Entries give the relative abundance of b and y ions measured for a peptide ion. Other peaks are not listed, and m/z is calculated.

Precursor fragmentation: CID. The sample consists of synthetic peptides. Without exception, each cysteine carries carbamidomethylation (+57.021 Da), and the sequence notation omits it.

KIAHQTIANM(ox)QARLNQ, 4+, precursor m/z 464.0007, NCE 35
<peaks>
1. 147.076 (168) [y1]
2. 193.452 (1) [b5(3+)]
3. 225.645 (1) [b4(2+)]
4. 227.134 (9) [b6(3+)]
5. 242.186 (7) [b2]
6. 261.119 (60) [y2]
7. 265.656 (2) [y4(2+)]
8. 288.508 (2) [b8(3+)]
9. 289.674 (8) [b5(2+)]
10. 301.174 (7) [y5(2+)]
11. 313.223 (2) [b3]
12. 326.522 (9) [b9(3+)]
13. 340.198 (24) [b6(2+)]
14. 365.204 (57) [y6(2+)]
15. 374.203 (42) [y3]
16. 375.534 (506) [b10(3+)]
17. 396.740 (107) [b7(2+)]
18. 418.220 (433) [b11(3+)]
19. 432.259 (275) [b8(2+)]
20. 438.721 (49) [y7(2+)]
21. 441.899 (477) [b12(3+)]
22. 450.282 (32) [b4]
23. 489.280 (363) [b9(2+)]
24. 493.933 (311) [b13(3+)]
25. 495.743 (11) [y8(2+)]
26. 514.260 (30) [y13(3+)]
27. 530.305 (211) [y4]
28. 531.261 (1000) [y9(2+)]
29. 531.628 (1000) [b14(3+)]
30. 562.798 (117) [b10(2+)]
31. 575.634 (654) [y15(3+)]
32. 578.341 (21) [b5]
33. 587.803 (16) [y10(2+)]
34. 601.342 (219) [y5]
35. 626.827 (125) [b11(2+)]
36. 638.327 (9) [y11(2+)]
37. 662.346 (17) [b12(2+)]
38. 679.389 (2) [b6]
39. 702.357 (2) [y12(2+)]
40. 729.400 (81) [y6]
41. 740.396 (12) [b13(2+)]
42. 792.473 (3) [b7]
43. 796.938 (84) [b14(2+)]
44. 853.960 (1) [b15(2+)]
45. 863.510 (3) [b8]
46. 977.553 (1) [b9]
47. 1061.516 (1) [y9]
</peaks>

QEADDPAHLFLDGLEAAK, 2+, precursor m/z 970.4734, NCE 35
<peaks>
1. 289.187 (17) [y3]
2. 329.146 (9) [b3]
3. 418.230 (29) [y4]
4. 444.173 (11) [b4]
5. 482.261 (7) [y9(2+)]
6. 489.220 (3) [b9(2+)]
7. 531.314 (8) [y5]
8. 559.199 (46) [b5]
9. 588.335 (534) [y6]
10. 607.332 (64) [y11(2+)]
11. 619.296 (11) [b11(2+)]
12. 642.851 (7) [y12(2+)]
13. 656.252 (11) [b6]
14. 676.810 (10) [b12(2+)]
15. 691.377 (1000) [y13(2+)]
16. 703.362 (99) [y7]
17. 705.320 (13) [b13(2+)]
18. 727.289 (23) [b7]
19. 748.891 (360) [y14(2+)]
20. 761.862 (15) [b14(2+)]
21. 806.404 (42) [y15(2+)]
22. 816.446 (135) [y8]
23. 826.384 (25) [b15(2+)]
24. 841.923 (180) [y16(2+)]
25. 861.902 (37) [b16(2+)]
26. 864.348 (58) [b8]
27. 897.421 (83) [b17(2+)]
28. 906.444 (46) [y17(2+)]
29. 963.515 (245) [y9]
30. 977.432 (24) [b9]
31. 1076.599 (196) [y10]
32. 1124.501 (28) [b10]
33. 1213.658 (143) [y11]
34. 1237.585 (30) [b11]
35. 1284.695 (27) [y12]
36. 1352.612 (91) [b12]
37. 1381.747 (503) [y13]
38. 1409.633 (6) [b13]
39. 1496.774 (88) [y14]
40. 1522.717 (8) [b14]
41. 1611.801 (15) [y15]
42. 1651.760 (15) [b15]
43. 1682.838 (13) [y16]
44. 1722.797 (5) [b16]
45. 1793.834 (6) [b17]
46. 1811.881 (3) [y17]
</peaks>

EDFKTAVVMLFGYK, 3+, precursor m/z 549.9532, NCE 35
<peaks>
1. 155.592 (1) [y2(2+)]
2. 184.102 (4) [y3(2+)]
3. 245.077 (36) [b2]
4. 257.637 (16) [y4(2+)]
5. 260.624 (6) [b4(2+)]
6. 310.176 (70) [y2]
7. 311.148 (16) [b5(2+)]
8. 314.179 (111) [y5(2+)]
9. 346.666 (18) [b6(2+)]
10. 367.198 (398) [y3]
11. 379.699 (489) [y6(2+)]
12. 392.145 (23) [b3]
13. 396.200 (83) [b7(2+)]
14. 429.233 (587) [y7(2+)]
15. 445.735 (206) [b8(2+)]
16. 478.767 (95) [y8(2+)]
17. 511.255 (256) [b9(2+)]
18. 514.266 (1000) [y4]
19. 514.286 (1000) [y9(2+)]
20. 520.240 (32) [b4]
21. 564.810 (8) [y10(2+)]
22. 567.797 (236) [b10(2+)]
23. 621.288 (10) [b5]
24. 627.350 (788) [y5]
25. 669.842 (32) [b12(2+)]
26. 692.325 (39) [b6]
27. 702.391 (136) [y12(2+)]
28. 751.373 (95) [b13(2+)]
29. 758.391 (976) [y6]
30. 791.393 (213) [b7]
31. 857.459 (326) [y7]
32. 890.462 (148) [b8]
33. 956.527 (27) [y8]
34. 1021.502 (58) [b9]
35. 1027.564 (1) [y9]
36. 1128.612 (1) [y10]
37. 1134.586 (12) [b10]
38. 1281.655 (1) [b11]
39. 1338.676 (1) [b12]
40. 1403.776 (1) [y12]
</peaks>